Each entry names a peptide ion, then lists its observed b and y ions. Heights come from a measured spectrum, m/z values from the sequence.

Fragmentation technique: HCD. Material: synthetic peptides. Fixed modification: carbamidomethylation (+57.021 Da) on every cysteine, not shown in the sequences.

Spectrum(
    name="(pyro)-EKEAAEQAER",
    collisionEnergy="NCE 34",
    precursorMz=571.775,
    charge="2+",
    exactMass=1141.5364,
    msms=[(703.337, 100, "y6"), (774.374, 89, "y7"), (632.300, 84, "y5"), (240.134, 82, "b2"), (903.417, 61, "y8"), (503.257, 53, "y4"), (369.177, 52, "b3"), (440.214, 37, "b4"), (375.199, 31, "y3"), (175.119, 25, "y1"), (511.251, 15, "b5"), (304.162, 13, "y2"), (352.172, 5, "y6²⁺"), (640.294, 5, "b6"), (516.259, 4, "y9²⁺"), (768.352, 3, "b7"), (839.389, 2, "b8"), (968.432, 2, "b9")]
)

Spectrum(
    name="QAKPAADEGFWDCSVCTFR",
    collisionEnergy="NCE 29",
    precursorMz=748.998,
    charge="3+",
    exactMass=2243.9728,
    msms=[(1044.424, 100, "y8"), (929.397, 72, "y7"), (583.266, 58, "y4"), (1230.503, 55, "y9"), (769.366, 52, "y6"), (1015.484, 32, "b10"), (682.334, 29, "y5"), (868.416, 27, "b9"), (175.119, 21, "y1"), (423.235, 14, "y3"), (322.187, 12, "y2"), (434.712, 5, "b9²⁺"), (811.394, 5, "b8"), (200.103, 3, "b2"), (292.136, 3, "y4²⁺"), (465.202, 3, "y7²⁺"), (508.246, 3, "b10²⁺"), (615.755, 3, "y9²⁺")]
)

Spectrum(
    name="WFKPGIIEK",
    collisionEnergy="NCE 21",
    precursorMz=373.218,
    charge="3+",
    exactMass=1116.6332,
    msms=[(656.398, 100, "y6"), (466.284, 55, "y8²⁺"), (328.703, 28, "y6²⁺"), (389.239, 16, "y3"), (392.750, 12, "y7²⁺"), (147.113, 11, "y1"), (559.345, 6, "y5"), (195.123, 3, "y3²⁺"), (502.324, 3, "y4"), (729.408, 3, "b6"), (486.271, 2, "b8²⁺")]
)

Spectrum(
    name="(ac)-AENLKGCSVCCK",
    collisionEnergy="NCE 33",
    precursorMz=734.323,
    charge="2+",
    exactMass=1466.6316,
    msms=[(870.327, 100, "y7"), (357.140, 77, "b3"), (467.174, 64, "y3"), (307.143, 53, "y2"), (998.422, 47, "y8"), (243.098, 43, "b2"), (499.714, 29, "y8²⁺"), (470.225, 20, "b4"), (653.275, 16, "y5"), (147.113, 14, "y1"), (613.278, 14, "y10²⁺"), (813.305, 13, "y6"), (566.242, 12, "y4"), (556.256, 10, "y9²⁺"), (1111.506, 9, "y9"), (677.799, 8, "y11²⁺"), (655.341, 6, "b6"), (815.372, 5, "b7"), (1225.549, 5, "y10"), (902.404, 3, "b8"), (598.320, 2, "b5"), (1001.472, 2, "b9")]
)

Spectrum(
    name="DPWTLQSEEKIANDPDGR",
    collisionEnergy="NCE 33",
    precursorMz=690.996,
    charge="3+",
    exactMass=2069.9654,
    msms=[(444.220, 100, "y4"), (232.140, 54, "y2"), (744.327, 49, "y7"), (836.910, 31, "y15²⁺"), (857.411, 26, "y8"), (213.087, 24, "b2"), (786.387, 21, "y14²⁺"), (673.290, 18, "y6"), (399.166, 15, "b3"), (559.247, 11, "y5"), (665.815, 11, "y12²⁺"), (175.119, 10, "y1"), (500.214, 10, "b4"), (729.845, 10, "y13²⁺"), (929.950, 10, "y16²⁺"), (985.506, 10, "y9"), (1330.623, 10, "y12"), (1114.549, 8, "y10"), (613.298, 5, "b5"), (741.357, 4, "b6"), (493.257, 3, "y9²⁺"), (557.778, 3, "y10²⁺"), (1086.474, 3, "b9"), (1243.591, 3, "y11"), (622.299, 2, "y11²⁺")]
)

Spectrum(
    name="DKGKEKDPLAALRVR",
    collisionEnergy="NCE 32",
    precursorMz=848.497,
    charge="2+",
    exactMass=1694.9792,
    msms=[(895.584, 100, "y8"), (790.983, 63, "y14²⁺"), (801.410, 47, "b7"), (175.119, 19, "y1"), (448.295, 16, "y8²⁺"), (686.383, 14, "b6"), (558.288, 9, "b5"), (429.246, 6, "b4"), (726.936, 6, "y13²⁺"), (244.129, 4, "b2"), (1010.611, 4, "y9"), (569.856, 3, "y10²⁺"), (1138.705, 3, "y10"), (274.187, 2, "y2"), (301.151, 2, "b3")]
)

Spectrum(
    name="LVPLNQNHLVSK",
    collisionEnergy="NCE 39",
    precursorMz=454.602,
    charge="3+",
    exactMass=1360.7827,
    msms=[(234.145, 100, "y2"), (147.113, 45, "y1"), (213.160, 41, "b2"), (333.213, 38, "y3"), (939.501, 33, "y8"), (446.297, 21, "y4"), (583.356, 19, "y5"), (697.399, 19, "y6"), (470.254, 17, "y8²⁺"), (575.322, 12, "y10²⁺"), (825.458, 10, "y7"), (526.796, 9, "y9²⁺"), (1052.585, 9, "y9"), (916.500, 6, "b8"), (292.182, 5, "y5²⁺"), (458.754, 3, "b8²⁺"), (349.203, 2, "y6²⁺"), (413.233, 2, "y7²⁺"), (779.441, 2, "b7")]
)

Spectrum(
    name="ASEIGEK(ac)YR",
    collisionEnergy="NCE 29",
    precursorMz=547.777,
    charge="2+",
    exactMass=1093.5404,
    msms=[(694.352, 100, "y5"), (807.436, 32, "y6"), (288.119, 22, "b3"), (508.288, 13, "y3"), (404.222, 10, "y6²⁺"), (637.330, 10, "y4"), (159.076, 9, "b2"), (936.479, 9, "y7"), (338.182, 7, "y2"), (347.680, 5, "y5²⁺"), (175.119, 4, "y1"), (319.169, 3, "y4²⁺"), (401.203, 3, "b4"), (1023.511, 2, "y8"), (512.259, 1, "y8²⁺")]
)

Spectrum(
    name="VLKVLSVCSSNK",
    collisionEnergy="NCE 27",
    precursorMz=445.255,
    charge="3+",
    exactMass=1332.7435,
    msms=[(595.250, 100, "y5"), (435.220, 47, "y4"), (561.303, 41, "y10²⁺"), (640.439, 33, "b6"), (617.845, 29, "y11²⁺"), (298.129, 26, "y5²⁺"), (781.351, 17, "y7"), (894.435, 17, "y8"), (213.160, 14, "b2"), (694.319, 14, "y6"), (993.503, 14, "y9"), (348.188, 13, "y3"), (147.113, 10, "y1"), (739.508, 9, "b7"), (261.156, 8, "y2"), (341.255, 8, "b3"), (347.663, 7, "y6²⁺"), (440.323, 6, "b4"), (553.407, 6, "b5"), (218.114, 2, "y4²⁺")]
)